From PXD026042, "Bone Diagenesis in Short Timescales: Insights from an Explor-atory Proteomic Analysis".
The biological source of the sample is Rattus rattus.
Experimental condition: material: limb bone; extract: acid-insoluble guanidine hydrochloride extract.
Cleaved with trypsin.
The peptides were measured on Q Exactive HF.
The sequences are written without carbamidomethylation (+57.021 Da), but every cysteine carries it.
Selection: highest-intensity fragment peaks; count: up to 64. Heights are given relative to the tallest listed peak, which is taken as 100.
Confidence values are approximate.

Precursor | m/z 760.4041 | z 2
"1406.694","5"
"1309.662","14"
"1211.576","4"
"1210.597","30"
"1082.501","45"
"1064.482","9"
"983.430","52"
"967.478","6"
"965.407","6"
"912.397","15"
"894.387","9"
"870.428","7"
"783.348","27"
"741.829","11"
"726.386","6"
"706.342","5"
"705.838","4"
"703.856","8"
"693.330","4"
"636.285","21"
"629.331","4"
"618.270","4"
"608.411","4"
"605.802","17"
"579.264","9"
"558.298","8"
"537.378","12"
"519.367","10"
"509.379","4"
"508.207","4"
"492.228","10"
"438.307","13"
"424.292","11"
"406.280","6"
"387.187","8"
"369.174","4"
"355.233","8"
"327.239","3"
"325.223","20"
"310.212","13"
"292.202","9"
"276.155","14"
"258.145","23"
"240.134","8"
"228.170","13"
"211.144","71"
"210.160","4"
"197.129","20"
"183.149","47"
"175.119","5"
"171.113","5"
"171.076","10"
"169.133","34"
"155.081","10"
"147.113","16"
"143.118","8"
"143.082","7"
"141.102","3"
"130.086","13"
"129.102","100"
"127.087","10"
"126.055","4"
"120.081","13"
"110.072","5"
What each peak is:
147.113: y1
276.155: y2
492.228: y4
579.264: y5
636.285: y6
783.348: y7
912.397: y8
983.430: y9
1082.501: y10
1210.597: y11
605.802: y11++
1309.662: y12
703.856: y13++
211.144: b2
310.212: b3
438.307: b4
537.378: b5
608.411: b6
129.102: y1-H2O
130.086: y1-NH3
258.145: y2-H2O
387.187: y3-H2O
618.270: y6-H2O
894.387: y8-H2O
1064.482: y10-H2O
292.202: b3-H2O
519.367: b5-H2O
183.149: a2
509.379: a5
143.118: int VA-CO
169.133: int PV-CO
171.113: int VA
197.129: int PV
228.170: int VK
325.223: int PVK
327.239: int VKV
424.292: int PVKV
120.081: immonium F
Plausible peptides: {"LPVKVAEFGSSEEK": 0.99}
PTMs: none | Elemental formula: C68H110N16O23 | Monoisotopic mass: 1518.7930 Da | Bond coverage: 12 of 13 | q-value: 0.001 | Observed mass: 1518.794 Da | Specificity: one end was not made by the enzyme